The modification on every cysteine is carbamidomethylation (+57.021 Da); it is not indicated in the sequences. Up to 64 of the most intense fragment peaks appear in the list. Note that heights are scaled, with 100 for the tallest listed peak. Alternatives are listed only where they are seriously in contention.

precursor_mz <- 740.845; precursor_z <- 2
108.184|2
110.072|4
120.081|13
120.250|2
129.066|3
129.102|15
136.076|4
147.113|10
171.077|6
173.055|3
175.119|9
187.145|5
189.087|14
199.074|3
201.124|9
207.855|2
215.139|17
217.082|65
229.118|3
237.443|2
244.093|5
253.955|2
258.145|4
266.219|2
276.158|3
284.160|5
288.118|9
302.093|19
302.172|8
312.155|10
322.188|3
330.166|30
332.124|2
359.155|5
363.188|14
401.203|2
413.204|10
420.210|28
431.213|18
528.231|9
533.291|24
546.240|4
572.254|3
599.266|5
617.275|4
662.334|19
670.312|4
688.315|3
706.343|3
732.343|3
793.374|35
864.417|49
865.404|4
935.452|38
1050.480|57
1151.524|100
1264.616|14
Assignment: TDITDAAMELGSEK
P(correct): 99%
Bonds covered: 12 of 13
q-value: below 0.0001
Organism: Arabidopsis thaliana
Peaks accounted for: 147.113 -> y1; 276.158 -> y2; 363.188 -> y3; 420.210 -> y4; 533.291 -> y5; 662.334 -> y6; 793.374 -> y7; 864.417 -> y8; 935.452 -> y9; 1050.480 -> y10; 1151.524 -> y11; 1264.616 -> y12; 217.082 -> b2; 330.166 -> b3; 431.213 -> b4; 546.240 -> b5; 617.275 -> b6; 688.315 -> b7; 129.102 -> y1-H2O; 258.145 -> y2-H2O; 199.074 -> b2-H2O; 312.155 -> b3-H2O; 413.204 -> b4-H2O; 528.231 -> b5-H2O; 599.266 -> b6-H2O; 670.312 -> b7-H2O; 189.087 -> a2; 302.172 -> a3; 732.343 -> precursor-NH3²⁺; 187.145 -> internal-IT-CO; 201.124 -> internal-DI-CO; 215.139 -> internal-IT; 229.118 -> internal-DI; 288.118 -> internal-TDA; 359.155 -> internal-TDAA; 401.203 -> internal-ITDA

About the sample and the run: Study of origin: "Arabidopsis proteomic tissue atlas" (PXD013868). The sample was taken from Arabidopsis thaliana. Recorded for this sample: strain: Columbia-0; genotype: wild type. Proteolytic enzyme: trypsin. Mass spectrometer Q Exactive HF, fragmentation HCD.